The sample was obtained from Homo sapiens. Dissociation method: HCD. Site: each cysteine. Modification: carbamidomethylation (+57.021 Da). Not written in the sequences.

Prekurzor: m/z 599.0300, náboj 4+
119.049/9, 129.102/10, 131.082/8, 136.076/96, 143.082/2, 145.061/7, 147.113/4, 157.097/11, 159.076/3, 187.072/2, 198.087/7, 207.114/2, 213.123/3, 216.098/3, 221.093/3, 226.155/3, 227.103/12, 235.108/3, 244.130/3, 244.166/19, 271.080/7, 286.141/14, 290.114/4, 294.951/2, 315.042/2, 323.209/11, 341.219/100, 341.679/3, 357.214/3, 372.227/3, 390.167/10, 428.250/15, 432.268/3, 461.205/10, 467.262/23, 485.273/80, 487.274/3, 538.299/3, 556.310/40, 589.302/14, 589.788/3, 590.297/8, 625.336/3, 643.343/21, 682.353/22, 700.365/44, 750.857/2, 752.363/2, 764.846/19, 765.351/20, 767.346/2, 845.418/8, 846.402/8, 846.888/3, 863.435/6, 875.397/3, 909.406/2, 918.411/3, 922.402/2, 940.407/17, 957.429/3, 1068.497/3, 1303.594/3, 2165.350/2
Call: [Acetyl]-EVCHITCKPEYAYGSAGSPPK, 90%
Modified residues: acetylation on the N-terminus
Mass error: +3.4 ppm
Bond coverage: 9 of 20
Order not fixed by the main ion series: E1-A12
Peaks accounted for: 129.102 = y1-H2O, 131.082 = internal SA-CO, 136.076 = imm(Y), 145.061 = internal GS, 147.113 = y1, 159.076 = internal SA, 198.087 = internal GSA-H2O, 207.114 = internal YA-CO, 216.098 = internal GSA, 221.093 = internal YG, 226.155 = y2-H2O, 227.103 = internal PE, 235.108 = internal YA, 244.166 = y2, 323.209 = y3-H2O, 341.219 = y3, 341.679 = y8-H2O 2+, 390.167 = internal PEY, 428.250 = y4, 461.205 = internal PEYA, 467.262 = y5-H2O, 485.273 = y5, 538.299 = y6-H2O, 556.310 = y6, 625.336 = y7-H2O, 643.343 = y7, 682.353 = y8-H2O, 700.365 = y8, 845.418 = y9-H2O, 846.402 = y9-NH3, 863.435 = y9